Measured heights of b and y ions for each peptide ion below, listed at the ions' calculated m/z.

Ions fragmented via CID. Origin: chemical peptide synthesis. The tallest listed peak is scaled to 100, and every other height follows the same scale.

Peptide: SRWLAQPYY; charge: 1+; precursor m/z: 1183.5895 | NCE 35
[345.145,9](y2) [430.220,9](b3) [442.197,24](y3) [543.304,12](b4) [570.256,6](y4) [614.341,32](b5) [742.399,100](b6) [839.452,6](b7)
[940.456,12](y7) [1002.516,53](b8) [1096.557,9](y8)

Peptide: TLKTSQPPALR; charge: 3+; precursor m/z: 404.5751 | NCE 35
[215.139,11](b2) [228.650,2](y4++) [277.176,100](y5++) [330.190,33](b6++) [359.240,5](y3) [378.716,8](b7++) [427.243,3](b8++) [456.293,29](y4)
[499.293,26](y9++) [531.314,2](b5) [553.346,51](y5) [555.835,4](y10++) [659.372,35](b6)

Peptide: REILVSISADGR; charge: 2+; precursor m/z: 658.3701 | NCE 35
[232.140,47](y2) [286.151,2](b2) [399.235,4](b3) [505.237,2](y5) [512.319,5](b4) [571.314,3](b11++) [580.320,1](y11++) [611.388,9](b5)
[618.321,3](y6) [698.420,4](b6) [705.353,5](y7) [804.421,4](y8) [811.504,7](b7) [898.536,4](b8) [917.505,4](y9) [969.573,3](b9)
[1030.589,7](y10) [1084.600,100](b10) [1141.621,4](b11) [1159.632,8](y11)

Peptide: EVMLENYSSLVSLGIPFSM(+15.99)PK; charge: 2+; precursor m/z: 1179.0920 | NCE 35
[360.159,2](b3) [391.201,1](y3) [473.243,2](b4) [478.233,6](y4) [546.792,2](y10++) [596.326,21](y11++) [625.301,2](y5) [696.384,1](y13++)
[716.328,2](b6) [722.354,100](y6) [821.431,5](y15++) [835.438,21](y7) [878.453,3](y16++) [879.392,8](b7) [892.460,97](y8) [942.974,2](y17++)
[966.424,8](b8) [999.516,2](y18++) [1005.544,26](y9) [1053.456,12](b9) [1065.036,10](y19++) [1092.576,79](y10) [1114.571,47](y20++) [1166.540,10](b10)
[1191.644,22](y11) [1265.608,26](b11) [1304.728,7](y12) [1352.640,8](b12) [1391.760,13](y13) [1465.724,28](b13) [1478.792,22](y14) [1522.746,16](b14)
[1635.830,53](b15) [1641.856,7](y15) [1732.883,2](b16) [1755.899,3](y16) [1879.951,2](b17) [1884.941,5](y17) [1966.983,3](b18)

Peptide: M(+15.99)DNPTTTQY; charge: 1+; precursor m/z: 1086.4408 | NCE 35
[377.113,8](b3) [411.187,2](y3) [474.165,2](b4) [512.235,5](y4) [575.213,18](b5) [613.283,2](y5) [676.261,30](b6) [710.336,100](y6)
[777.308,48](b7) [824.378,23](y7) [905.367,80](b8)

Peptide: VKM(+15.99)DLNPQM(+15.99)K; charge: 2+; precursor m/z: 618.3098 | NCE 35
[228.171,20](b2) [294.148,10](y2) [375.206,10](b3) [490.233,25](b4) [504.728,10](y8++) [519.260,100](y4) [545.257,5](b9++) [568.776,50](y9++)
[603.317,25](b5) [633.302,40](y5) [717.360,50](b6) [746.387,35](y6) [861.413,35](y7) [942.471,10](b8) [1008.449,85](y8) [1089.507,10](b9)

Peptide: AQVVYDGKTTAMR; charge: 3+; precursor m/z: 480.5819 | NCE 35
[200.103,9](b2) [299.171,4](b3) [382.708,5](y7++) [398.240,1](b4) [521.753,7](y9++) [571.287,20](y10++) [620.821,100](y11++) [676.330,8](b6)